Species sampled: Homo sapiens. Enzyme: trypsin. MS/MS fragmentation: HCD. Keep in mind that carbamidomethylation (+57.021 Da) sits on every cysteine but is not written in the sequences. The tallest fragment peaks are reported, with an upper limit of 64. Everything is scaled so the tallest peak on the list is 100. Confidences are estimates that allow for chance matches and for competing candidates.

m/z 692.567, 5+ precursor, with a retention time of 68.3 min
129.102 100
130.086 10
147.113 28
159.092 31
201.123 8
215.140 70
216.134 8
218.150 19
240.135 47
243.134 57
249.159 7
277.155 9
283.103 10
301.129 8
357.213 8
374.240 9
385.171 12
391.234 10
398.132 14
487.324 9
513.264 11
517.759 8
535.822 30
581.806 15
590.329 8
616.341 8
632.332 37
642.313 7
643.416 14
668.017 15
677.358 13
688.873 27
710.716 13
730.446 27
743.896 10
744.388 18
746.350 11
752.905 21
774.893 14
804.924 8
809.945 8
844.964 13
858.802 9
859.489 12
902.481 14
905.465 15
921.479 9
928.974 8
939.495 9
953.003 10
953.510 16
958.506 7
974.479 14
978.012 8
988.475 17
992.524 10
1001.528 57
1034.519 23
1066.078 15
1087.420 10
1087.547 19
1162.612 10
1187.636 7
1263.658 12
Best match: IEWSKNETVIEKPTDALQITKEEVSRSEAK
Confidence: 99%
Formula: C150H248N40O53
Calculated mass: 3457.7940 Da
Matched intensity: 68%
Backbone bonds with an ion: 19 of 29
From protein: Titin (TTN, Q8WZ42)
Labelled peaks:
- y1-H2O, 129.102
- y1-NH3, 130.086
- y1, 147.113
- imm. W, 159.092
- y2-NH3, 201.123
- a2, 215.140
- internal SK, 216.134
- y2, 218.150
- b2, 243.134
- internal PTDA, 385.171
- y9 2+, 517.759
- y10 2+, 581.806
- y5, 590.329
- y11 2+, 632.332
- y18 3+, 668.017
- y6, 677.358
- y12 2+, 688.873
- y19 3+, 710.716
- y13-H2O 2+, 743.896
- y13-NH3 2+, 744.388
- y13 2+, 752.905
- y15 2+, 844.964
- y16 2+, 902.481
- y8, 905.465
- b16 2+, 921.479
- y17 2+, 953.003
- y17 2+ 13C, 953.510
- b17 2+, 978.012
- b8, 988.475
- y18-H2O 2+, 992.524
- y18 2+, 1001.528
- y9, 1034.519
- b9, 1087.547
- y10, 1162.612
- y11, 1263.658